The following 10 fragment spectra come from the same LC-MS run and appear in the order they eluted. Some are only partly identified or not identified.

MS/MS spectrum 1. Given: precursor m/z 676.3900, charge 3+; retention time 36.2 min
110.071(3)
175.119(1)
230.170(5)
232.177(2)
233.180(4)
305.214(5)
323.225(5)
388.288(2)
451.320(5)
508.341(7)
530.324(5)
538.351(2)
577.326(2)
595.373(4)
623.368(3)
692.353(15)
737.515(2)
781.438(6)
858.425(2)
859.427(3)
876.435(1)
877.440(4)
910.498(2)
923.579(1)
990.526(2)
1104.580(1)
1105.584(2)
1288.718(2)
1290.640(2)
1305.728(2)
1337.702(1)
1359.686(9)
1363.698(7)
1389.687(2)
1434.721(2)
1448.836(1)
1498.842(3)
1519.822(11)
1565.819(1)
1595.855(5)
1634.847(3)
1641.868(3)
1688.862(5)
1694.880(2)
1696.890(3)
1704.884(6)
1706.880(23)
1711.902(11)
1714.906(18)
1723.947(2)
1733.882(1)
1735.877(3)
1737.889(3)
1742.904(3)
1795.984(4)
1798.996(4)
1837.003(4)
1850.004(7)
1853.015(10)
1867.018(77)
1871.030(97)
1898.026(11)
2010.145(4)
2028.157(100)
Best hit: not identified
Neutral mass: 2026.148 Da

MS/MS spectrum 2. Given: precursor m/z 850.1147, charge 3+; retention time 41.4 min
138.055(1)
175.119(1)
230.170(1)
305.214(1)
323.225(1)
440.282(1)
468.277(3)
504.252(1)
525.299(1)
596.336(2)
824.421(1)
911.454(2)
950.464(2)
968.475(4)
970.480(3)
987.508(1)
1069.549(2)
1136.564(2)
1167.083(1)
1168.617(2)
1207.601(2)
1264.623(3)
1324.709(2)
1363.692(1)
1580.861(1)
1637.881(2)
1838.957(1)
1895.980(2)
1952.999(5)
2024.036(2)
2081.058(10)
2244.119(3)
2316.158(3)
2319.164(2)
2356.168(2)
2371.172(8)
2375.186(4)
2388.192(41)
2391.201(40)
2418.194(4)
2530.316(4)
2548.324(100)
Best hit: (tmtpro)-YGAGGGGSGPAAGVVVGAAGGR(me)GAGGSR
Certainty: 80%
Neutral mass: 2547.322 Da
Fragment matches:
175.119  y(1)
305.214  cleaved tag
440.282  a(1)
468.277  b(1)
504.252  y(6)
525.299  b(2)
596.336  b(3)
824.421  b(7)
911.454  b(8)
950.464  b(9)-H2O
968.475  b(9)
970.480  y(12)-NH3
987.508  y(12)
1069.549  y(13)-NH3
1136.564  b(11)
1168.617  y(14)-NH3
1207.601  b(12)
1264.623  b(13)
1324.709  y(16)-NH3
1363.692  b(14)
1580.861  y(19)
1637.881  y(20)
1838.957  y(23)
1895.980  y(24)
1952.999  y(25)
2024.036  y(26)
2081.058  y(27)
2548.324  prec

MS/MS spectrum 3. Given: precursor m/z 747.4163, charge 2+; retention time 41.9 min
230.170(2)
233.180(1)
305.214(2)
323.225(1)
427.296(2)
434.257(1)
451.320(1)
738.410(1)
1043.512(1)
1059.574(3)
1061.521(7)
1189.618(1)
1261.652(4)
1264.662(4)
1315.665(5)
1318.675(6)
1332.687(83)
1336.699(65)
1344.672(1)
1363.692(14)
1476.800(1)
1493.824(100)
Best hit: no reliable match
Neutral mass: 1492.818 Da

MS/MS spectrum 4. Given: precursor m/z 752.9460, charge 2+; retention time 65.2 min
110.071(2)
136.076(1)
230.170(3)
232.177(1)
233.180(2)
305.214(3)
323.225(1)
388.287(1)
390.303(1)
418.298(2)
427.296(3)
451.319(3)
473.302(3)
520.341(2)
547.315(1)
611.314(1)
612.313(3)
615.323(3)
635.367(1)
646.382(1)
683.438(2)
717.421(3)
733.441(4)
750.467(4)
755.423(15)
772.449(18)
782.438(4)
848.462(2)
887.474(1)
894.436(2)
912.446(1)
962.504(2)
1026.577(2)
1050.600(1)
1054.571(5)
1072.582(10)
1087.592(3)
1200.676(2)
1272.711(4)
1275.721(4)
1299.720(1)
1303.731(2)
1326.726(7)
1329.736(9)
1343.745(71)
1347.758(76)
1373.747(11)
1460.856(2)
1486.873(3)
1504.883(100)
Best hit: (tmtpro)-LTVDGLEK(tmtpro) and a sodium ion in place of a proton (+21.982 Da), position not fixed by the fragments
Certainty: 40%
Neutral mass: 1503.877 Da
Fragment matches:
305.214  cleaved tag
390.303  a(1)
418.298  b(1)
451.319  y(1)
733.441  b(4)
755.423  y(4)-NH3
772.449  y(4)
887.474  y(5)
1026.577  a(7)
1054.571  b(7)
1087.592  y(7)
1504.883  prec

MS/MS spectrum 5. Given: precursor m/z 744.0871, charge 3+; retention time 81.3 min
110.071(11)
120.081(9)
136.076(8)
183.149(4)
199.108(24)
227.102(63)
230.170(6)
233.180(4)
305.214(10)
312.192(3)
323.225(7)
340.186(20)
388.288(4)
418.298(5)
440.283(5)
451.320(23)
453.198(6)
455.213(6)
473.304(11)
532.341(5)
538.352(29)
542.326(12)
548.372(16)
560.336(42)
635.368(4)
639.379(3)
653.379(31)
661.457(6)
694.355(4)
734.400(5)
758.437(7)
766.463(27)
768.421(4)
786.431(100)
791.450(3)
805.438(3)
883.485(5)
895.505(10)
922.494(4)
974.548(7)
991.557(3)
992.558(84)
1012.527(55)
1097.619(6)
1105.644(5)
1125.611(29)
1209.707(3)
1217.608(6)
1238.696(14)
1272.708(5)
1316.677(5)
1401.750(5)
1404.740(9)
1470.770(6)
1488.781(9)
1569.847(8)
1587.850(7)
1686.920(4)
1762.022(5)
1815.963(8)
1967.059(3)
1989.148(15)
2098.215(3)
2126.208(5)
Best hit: (tmtpro)-PASPEPELLPELDSK(tmtpro)
Certainty: 99%
Precursor mass error: +0.2 ppm | Neutral mass: 2229.239 Da | Stretches of unproven order: P1-A2, P4-E5
Fragment matches:
199.108  internal PE-CO
227.102  internal PE
305.214  cleaved tag
340.186  internal PEL
451.320  y(1)
453.198  internal PEPE
455.213  internal PELD
473.304  b(2)
532.341  a(3)
538.352  y(2)
542.326  b(3)-H2O
560.336  b(3)
635.368  y(3)-H2O
639.379  b(4)-H2O
653.379  y(3)
758.437  a(5)
766.463  y(4)
768.421  b(5)-H2O
786.431  b(5)
883.485  b(6)
895.505  y(5)
974.548  y(6)-H2O
992.558  y(6)
1012.527  b(7)
1097.619  a(8)
1105.644  y(7)
1125.611  b(8)
1238.696  b(9)

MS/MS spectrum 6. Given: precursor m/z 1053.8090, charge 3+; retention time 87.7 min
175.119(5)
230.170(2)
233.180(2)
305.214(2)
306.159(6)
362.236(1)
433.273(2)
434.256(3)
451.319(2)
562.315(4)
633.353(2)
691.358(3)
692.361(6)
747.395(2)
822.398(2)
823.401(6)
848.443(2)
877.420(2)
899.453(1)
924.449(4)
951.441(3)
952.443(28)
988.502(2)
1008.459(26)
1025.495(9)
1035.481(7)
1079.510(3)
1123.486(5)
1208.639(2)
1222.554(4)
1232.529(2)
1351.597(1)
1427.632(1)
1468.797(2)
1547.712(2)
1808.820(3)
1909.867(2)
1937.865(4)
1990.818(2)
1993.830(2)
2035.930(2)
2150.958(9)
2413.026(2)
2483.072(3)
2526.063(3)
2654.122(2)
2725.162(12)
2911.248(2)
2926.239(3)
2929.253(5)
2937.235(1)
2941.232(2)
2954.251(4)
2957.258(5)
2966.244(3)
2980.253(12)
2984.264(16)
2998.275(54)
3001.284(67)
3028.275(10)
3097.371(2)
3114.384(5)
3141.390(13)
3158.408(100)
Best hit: (tmtpro)-QSGC(cam)SNGARGLC(cam)GSSLAAC(cam)C(cam)SDVPLDR
Certainty: 20%
Lower-ranked matches: (tmtpro)-FEDEEAQAVYW(diox)HSSAHIMGEAMER - 10%
Another sequence also explains some of the peaks.
Neutral mass: 3158.405 Da
Fragment matches under the best match:
175.119  y(1)
305.214  cleaved tag
433.273  b(1)
1937.865  y(18)

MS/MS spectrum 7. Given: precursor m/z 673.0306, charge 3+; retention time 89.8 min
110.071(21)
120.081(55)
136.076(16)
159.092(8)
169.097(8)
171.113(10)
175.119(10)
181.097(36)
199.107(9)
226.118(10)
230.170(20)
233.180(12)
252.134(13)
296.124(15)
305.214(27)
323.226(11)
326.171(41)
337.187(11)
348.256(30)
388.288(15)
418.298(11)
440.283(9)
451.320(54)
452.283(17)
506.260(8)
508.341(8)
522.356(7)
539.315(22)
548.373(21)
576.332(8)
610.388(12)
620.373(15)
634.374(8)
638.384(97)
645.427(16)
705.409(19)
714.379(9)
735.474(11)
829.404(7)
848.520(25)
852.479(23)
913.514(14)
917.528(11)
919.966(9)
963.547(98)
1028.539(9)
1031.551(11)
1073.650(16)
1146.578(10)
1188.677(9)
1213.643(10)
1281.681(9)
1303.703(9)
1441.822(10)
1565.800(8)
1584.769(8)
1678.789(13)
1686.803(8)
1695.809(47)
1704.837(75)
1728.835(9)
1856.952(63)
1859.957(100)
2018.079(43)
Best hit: no reliable match
Neutral mass: 2016.070 Da

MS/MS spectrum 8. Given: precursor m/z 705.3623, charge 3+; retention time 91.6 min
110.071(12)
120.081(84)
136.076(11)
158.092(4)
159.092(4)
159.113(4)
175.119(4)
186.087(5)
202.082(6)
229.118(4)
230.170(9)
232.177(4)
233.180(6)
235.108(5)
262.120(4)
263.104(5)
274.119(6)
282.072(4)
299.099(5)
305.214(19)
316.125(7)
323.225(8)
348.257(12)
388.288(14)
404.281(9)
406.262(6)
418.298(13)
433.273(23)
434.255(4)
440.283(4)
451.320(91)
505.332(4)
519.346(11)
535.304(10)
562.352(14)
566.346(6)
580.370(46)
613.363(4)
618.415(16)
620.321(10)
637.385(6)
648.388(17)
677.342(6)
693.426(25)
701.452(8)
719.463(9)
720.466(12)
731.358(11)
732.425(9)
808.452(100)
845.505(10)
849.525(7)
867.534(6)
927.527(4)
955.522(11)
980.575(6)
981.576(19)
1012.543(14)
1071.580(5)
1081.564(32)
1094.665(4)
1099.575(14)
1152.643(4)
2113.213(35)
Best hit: (tmtpro)-QFLDFGSVNAC(triox)EK(tmtpro)
Certainty: 90%
Precursor mass error: +0.2 ppm | Neutral mass: 2113.065 Da | Stretches of unproven order: F2-L3, V8-A10, C11-E12
Fragment matches:
120.081  imm F
158.092  internal NA-CO
186.087  internal NA
229.118  internal LD
235.108  internal DF-CO
263.104  internal DF
305.214  cleaved tag
433.273  b(1)
451.320  y(1)
562.352  y(2)-H2O
693.426  b(3)
731.358  y(3)
808.452  b(4)
927.527  a(5)
955.522  b(5)
1012.543  b(6)
1071.580  a(7)
1081.564  b(7)-H2O
1099.575  b(7)

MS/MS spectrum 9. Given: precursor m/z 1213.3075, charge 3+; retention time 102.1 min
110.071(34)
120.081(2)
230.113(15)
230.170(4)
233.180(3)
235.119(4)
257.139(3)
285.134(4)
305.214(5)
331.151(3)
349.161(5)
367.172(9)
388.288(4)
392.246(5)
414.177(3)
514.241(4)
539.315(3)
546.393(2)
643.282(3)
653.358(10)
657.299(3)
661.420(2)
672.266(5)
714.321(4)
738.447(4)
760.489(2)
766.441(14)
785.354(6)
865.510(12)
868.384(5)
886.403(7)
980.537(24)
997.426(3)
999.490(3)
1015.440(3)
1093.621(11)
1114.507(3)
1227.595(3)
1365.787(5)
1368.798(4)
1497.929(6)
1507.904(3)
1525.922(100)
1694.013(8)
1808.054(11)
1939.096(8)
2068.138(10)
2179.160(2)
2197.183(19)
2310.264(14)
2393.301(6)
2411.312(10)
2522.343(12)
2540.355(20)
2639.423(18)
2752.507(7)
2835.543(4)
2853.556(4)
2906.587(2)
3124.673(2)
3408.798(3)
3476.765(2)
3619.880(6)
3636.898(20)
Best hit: (tmtpro)-SFNIVDIK(tmtpro)PANMEELTEVITAAEFHPN
Certainty: 99%
Precursor mass error: +0.3 ppm | Neutral mass: 3636.901 Da | Stretches of unproven order: P9-A10, P26-N27
Fragment matches:
110.071  imm H
120.081  imm F
230.113  y(2)
235.119  internal HP
257.139  internal FH-CO
285.134  internal FH
305.214  cleaved tag
349.161  y(3)-H2O
367.172  y(3)
392.246  b(1)
414.177  internal EFH
514.241  y(4)
539.315  b(2)
546.393  internal IK(tmtpro)
643.282  y(5)
653.358  b(3)
661.420  internal DIK(tmtpro)
672.266  internal PANMEE
714.321  y(6)
738.447  a(4)
760.489  internal VDIK(tmtpro)
766.441  b(4)
785.354  y(7)
865.510  b(5)
886.403  y(8)
980.537  b(6)
999.490  y(9)
1093.621  b(7)
1227.595  y(11)
1497.929  a(8)
1507.904  b(8)-H2O
1525.922  b(8)
1694.013  b(10)
1808.054  b(11)
1939.096  b(12)
2068.138  b(13)
2179.160  b(14)-H2O
2197.183  b(14)
2310.264  b(15)
2393.301  b(16)-H2O
2411.312  b(16)
2522.343  b(17)-H2O
2540.355  b(17)
2639.423  b(18)
2752.507  b(19)
2835.543  b(20)-H2O
2853.556  b(20)
2906.587  b(21)-H2O
3124.673  b(23)
3408.798  b(25)

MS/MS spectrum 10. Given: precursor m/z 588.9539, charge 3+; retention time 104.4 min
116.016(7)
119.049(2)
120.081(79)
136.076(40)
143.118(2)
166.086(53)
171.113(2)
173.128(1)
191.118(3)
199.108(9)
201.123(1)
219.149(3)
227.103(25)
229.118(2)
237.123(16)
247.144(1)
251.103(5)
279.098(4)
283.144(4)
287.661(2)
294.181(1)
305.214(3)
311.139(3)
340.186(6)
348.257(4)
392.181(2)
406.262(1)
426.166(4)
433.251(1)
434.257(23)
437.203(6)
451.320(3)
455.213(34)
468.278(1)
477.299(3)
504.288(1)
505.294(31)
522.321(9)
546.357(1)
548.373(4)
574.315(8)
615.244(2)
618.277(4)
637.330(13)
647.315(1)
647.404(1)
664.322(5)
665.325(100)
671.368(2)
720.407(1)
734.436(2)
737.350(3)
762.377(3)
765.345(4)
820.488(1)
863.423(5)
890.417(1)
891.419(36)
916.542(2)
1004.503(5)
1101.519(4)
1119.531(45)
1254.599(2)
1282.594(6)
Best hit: (tmtpro)-EAC(cam)PELDYFVAF
Certainty: 99%
Precursor mass error: -0.1 ppm | Neutral mass: 1763.840 Da | Stretches of unproven order: F9-V10
Fragment matches:
120.081  imm F
136.076  imm Y
143.118  internal VA-CO
166.086  y(1)
171.113  internal VA
199.108  internal PE-CO
201.123  internal LD-CO
219.149  internal FV-CO
227.103  internal PE
229.118  internal LD
237.123  y(2)
247.144  internal FV
251.103  internal DY-CO
279.098  internal DY
283.144  internal YF-CO
305.214  cleaved tag
311.139  internal YF
340.186  internal PEL
392.181  internal LDY
406.262  a(1)
426.166  internal DYF
434.257  b(1)
455.213  internal PELD
477.299  a(2)
505.294  b(2)
618.277  internal PELDY
637.330  a(3)
647.315  b(3)-H2O
665.325  b(3)
762.377  b(4)
765.345  internal PELDYF
863.423  a(5)
891.419  b(5)
1004.503  b(6)
1101.519  b(7)-H2O
1119.531  b(7)
1254.599  a(8)
1282.594  b(8)

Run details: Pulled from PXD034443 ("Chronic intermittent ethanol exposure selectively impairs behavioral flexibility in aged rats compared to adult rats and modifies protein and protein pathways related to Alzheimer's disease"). Sample species: Rattus norvegicus. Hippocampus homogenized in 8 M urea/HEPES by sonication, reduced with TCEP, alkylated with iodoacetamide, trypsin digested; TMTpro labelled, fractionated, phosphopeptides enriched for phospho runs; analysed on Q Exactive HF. Conditions of this sample: material: hippocampus; time: aged (70 weeks old at start); tmt mix: ethanol gavage and water gavage rats; fraction: 17. enzyme=trypsin. Instrument: Q Exactive HF.